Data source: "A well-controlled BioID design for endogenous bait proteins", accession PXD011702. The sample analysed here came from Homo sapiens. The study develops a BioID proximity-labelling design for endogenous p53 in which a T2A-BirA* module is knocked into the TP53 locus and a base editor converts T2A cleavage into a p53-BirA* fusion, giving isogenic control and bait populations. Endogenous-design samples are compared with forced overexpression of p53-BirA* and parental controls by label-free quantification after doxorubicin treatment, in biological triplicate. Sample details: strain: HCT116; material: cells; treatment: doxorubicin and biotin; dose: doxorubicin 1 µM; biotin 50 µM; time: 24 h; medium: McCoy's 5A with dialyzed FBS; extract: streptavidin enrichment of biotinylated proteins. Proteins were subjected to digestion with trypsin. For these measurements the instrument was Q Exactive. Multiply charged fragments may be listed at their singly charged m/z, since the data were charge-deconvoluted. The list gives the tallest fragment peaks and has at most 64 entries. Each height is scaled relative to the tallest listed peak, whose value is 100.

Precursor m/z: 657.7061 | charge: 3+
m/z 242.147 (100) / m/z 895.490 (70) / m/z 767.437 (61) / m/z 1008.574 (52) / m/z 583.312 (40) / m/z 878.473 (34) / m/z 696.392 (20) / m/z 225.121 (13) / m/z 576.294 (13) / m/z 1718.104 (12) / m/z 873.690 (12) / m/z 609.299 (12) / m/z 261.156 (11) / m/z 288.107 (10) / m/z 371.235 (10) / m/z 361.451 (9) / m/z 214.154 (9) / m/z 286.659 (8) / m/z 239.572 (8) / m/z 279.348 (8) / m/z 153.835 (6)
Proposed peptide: LQIFFTNVIQALGEHLK - 90%
Explained intensity: 79% | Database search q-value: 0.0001 | Residues the ladder does not order: L1-Q2, I3-V8, G13-K17
Fragment annotation: y5 (583.312); y6 (696.392); y7 (767.437); y8 (895.490); y9 (1008.574); b2 (242.147); y8-NH3 (878.473); b2-NH3 (225.121); a2 (214.154); int IF (261.156)